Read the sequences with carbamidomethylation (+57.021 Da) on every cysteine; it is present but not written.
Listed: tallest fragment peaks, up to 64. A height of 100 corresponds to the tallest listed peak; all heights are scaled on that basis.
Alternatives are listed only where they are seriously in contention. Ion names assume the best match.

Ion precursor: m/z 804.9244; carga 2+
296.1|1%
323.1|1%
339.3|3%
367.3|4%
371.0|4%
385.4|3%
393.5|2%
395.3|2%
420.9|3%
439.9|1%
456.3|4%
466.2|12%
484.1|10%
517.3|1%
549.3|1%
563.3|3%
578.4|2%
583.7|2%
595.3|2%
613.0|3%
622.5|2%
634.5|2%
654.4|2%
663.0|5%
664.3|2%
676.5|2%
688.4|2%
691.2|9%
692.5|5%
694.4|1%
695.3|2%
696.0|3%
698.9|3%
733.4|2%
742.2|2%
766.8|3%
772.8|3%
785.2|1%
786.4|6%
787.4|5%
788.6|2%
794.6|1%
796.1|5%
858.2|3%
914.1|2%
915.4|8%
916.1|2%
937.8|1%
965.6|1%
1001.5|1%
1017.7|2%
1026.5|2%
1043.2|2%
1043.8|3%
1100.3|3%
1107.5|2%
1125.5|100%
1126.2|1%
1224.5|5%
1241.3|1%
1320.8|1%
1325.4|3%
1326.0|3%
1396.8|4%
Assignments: 695.3 [y6], 858.2 [y7], 915.4 [y8], 1125.5 [y10], 1224.5 [y11], 613.0 [y11++], 1396.8 [y13], 698.9 [y13++], 385.4 [b4], 484.1 [b5], 367.3 [b4-H2O], 466.2 [b5-H2O], 676.5 [b7-H2O], 456.3 [a5], 796.1 [parent-H2O++]
Potential peptides:
1) VIATVPIGYADGYNR: confident
Modified residues: none
Monoisotopic mass: 1607.8308 Da
Explained intensity: 59%
Bonds covered: 6 of 14
Protein match: Alanine racemase (alr, A0A136WFE8)
Species: Anaerotignum neopropionicum
Observed mass: 1607.834 Da

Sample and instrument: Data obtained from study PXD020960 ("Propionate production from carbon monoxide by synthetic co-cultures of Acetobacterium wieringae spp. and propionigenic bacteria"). Organisms in this study: Acetobacterium wieringae and Anaerotignum neopropionicum DSM 3847. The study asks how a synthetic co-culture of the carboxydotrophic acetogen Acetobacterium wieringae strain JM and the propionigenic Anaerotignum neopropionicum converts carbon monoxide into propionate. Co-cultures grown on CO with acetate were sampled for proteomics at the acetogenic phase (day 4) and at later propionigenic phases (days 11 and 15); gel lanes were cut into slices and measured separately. Sample conditions: strain: Acetobacterium wieringae strain JM + Anaerotignum neopropionicum DSM 3847; material: cell pellet; treatment: carbon monoxide with 20 mM acetate; medium: basal medium with 1 mM formate, 0.1 g/L yeast extract, 20 mM acetate, CO/N2/CO2 (50:30:20) headspace; time: day 15; extract: SDS lysate, in-gel trypsin digest; fraction: gel slice 1. Protein cleavage by trypsin. Instrument: LTQ Orbitrap (fragmentation by CID). MS2 resolution: low (0.5 m/z tolerance).